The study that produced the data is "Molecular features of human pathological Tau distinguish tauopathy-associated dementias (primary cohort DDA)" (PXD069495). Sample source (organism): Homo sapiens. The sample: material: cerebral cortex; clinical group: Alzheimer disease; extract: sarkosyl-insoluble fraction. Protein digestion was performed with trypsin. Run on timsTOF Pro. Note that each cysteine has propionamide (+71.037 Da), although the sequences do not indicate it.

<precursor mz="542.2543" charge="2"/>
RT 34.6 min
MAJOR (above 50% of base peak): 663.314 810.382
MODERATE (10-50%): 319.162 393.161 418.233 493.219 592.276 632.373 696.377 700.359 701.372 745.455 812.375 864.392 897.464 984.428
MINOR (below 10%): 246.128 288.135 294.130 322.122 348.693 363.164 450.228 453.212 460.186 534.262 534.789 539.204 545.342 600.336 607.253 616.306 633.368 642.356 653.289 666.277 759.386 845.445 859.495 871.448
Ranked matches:
- VCFACVDGK - 0.99
Monoisotopic mass: 1082.4889 Da
Precursor mass error: +4.8 ppm
Intensity explained: 53%
Backbone bonds with an ion: 6 of 8
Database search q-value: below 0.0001
Protein: Clathrin heavy chain 1 (CLTC, Q00610)
Organism: Homo sapiens
Precursor neutral mass: 1082.494 Da
Peak annotations: 246.13 a2, 294.13 internal-CF-28, 319.16 y3, 322.12 internal-CF, 393.16 internal-CFA, 418.23 y4, 460.19 internal-ACVD, 592.28 y5, 663.31 y6, 666.28 b5, 810.38 y7, 984.43 y8